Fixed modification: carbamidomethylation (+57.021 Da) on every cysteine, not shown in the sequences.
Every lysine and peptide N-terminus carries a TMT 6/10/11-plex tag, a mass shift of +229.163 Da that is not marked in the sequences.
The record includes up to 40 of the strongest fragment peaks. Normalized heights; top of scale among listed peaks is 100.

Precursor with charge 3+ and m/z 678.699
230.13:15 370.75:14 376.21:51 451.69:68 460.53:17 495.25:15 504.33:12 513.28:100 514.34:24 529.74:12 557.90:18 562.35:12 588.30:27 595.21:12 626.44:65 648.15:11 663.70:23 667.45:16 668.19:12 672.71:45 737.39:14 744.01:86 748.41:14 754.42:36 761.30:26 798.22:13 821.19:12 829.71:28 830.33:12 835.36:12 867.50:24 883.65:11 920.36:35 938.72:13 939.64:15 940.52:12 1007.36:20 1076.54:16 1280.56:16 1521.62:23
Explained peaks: y1 376.21, b7-H2O²⁺ 451.69, b7²⁺ 460.53, y2-H2O or b8-H2O²⁺ 495.25, b8²⁺ 504.33, y2 513.28, y2 M+1 514.34, y7²⁺ 557.90, b4 588.30, y3 626.44, p-H2O³⁺ 672.71, y4-NH3 737.39, b5 748.41, y4 754.42, b12²⁺ 761.30, b13²⁺ 829.71, y5 867.50, b7 920.36, b8 1007.36, b10 1280.56, b12 1521.62
Top candidate: GTTVCTASCLQLHK (high)
Share of listed intensity explained: 67%; Cleavages seen: 9 of 13; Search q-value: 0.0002; Source protein: Disco-interacting protein 2 homolog B (DIP2B, Q9P265); Taxon: Homo sapiens

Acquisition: Organism(s): Homo sapiens. Enzyme used for proteolysis: trypsin. Fragment spectra were generated by CID and measured on Orbitrap Fusion. Expect fragment mass errors of up to 0.5 m/z.